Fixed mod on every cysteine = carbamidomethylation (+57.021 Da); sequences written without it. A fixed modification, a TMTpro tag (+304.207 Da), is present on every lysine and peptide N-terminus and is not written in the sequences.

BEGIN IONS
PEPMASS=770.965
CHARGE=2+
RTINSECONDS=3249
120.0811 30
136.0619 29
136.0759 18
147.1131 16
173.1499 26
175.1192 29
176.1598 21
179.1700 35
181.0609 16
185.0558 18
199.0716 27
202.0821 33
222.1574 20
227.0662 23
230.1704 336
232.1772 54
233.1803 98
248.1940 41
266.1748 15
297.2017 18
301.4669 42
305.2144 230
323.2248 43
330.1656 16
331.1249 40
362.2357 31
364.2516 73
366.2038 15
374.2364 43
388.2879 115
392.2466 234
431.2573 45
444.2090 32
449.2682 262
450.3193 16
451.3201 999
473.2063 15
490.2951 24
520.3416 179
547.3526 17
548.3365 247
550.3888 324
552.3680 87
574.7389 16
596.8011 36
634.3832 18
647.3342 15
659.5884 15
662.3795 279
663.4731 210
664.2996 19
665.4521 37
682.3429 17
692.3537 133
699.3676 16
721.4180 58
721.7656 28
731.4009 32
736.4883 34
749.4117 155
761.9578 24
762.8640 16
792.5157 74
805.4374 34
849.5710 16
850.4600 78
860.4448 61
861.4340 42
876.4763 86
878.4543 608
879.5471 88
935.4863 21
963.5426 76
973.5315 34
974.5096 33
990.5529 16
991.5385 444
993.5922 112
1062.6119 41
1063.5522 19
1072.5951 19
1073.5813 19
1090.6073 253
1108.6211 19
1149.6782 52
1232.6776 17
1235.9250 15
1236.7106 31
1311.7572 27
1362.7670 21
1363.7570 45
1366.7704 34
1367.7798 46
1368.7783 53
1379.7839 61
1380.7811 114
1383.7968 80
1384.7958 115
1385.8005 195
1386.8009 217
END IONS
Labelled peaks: y1 +K (451.3201), y2 +V (550.3888), y3 +L (663.4731), y4 +E (792.5157), y5 +S (879.5471), y6 +N (993.5922), y8 +GV (1149.6782), b1 +S (392.2466), b2 +G (449.2682), b3 +V (548.3365), b4 +N (662.3795), b5 +S (749.4117), b6 +E (878.4543), b7 +L (991.5385), b8 +V (1090.6073), b2-H2O (431.2573), b5-H2O (731.4009), b6-H2O (860.4448), b6-NH3 (861.4340), b7-H2O (973.5315), b7-NH3 (974.5096), b8-H2O (1072.5951), b8-NH3 (1073.5813), a1 (364.2516), a3 (520.3416), a4 (634.3832), a5 (721.4180), a6 (850.4600), a7 (963.5426), a8 (1062.6119), precursor-H2O^2+ (761.9578), int NS (202.0821), int SEL (330.1656), int NSE (331.1249), int NSEL (444.2090), tag ion (305.2144)
Match: SGVNSELVK (0.99)
Mods: only the fixed ones; Matched intensity: 65%; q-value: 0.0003; From protein: Protein DEK (Dek, Q7TNV0); Residues: 173-181; Taxon: Mus musculus; Observed mass: 1539.915 Da

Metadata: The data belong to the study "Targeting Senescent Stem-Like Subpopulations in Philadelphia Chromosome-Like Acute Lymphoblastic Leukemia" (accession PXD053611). The origin of the sample is Mus musculus. Recorded for this sample: run type: fraction series; material: leukemia cells from xenograft; health: CRLF2-rearranged Ph-like B-cell acute lymphoblastic leukemia; treatment: ruxolitinib in vivo; extract: TiO2 phosphopeptide enrichment; mixed channels: ruxolitinib 0, 3, 7, 28, 56 days in two xenograft models; fraction: 20. The peptides result from digestion with trypsin. Measured on Q Exactive HF (HCD).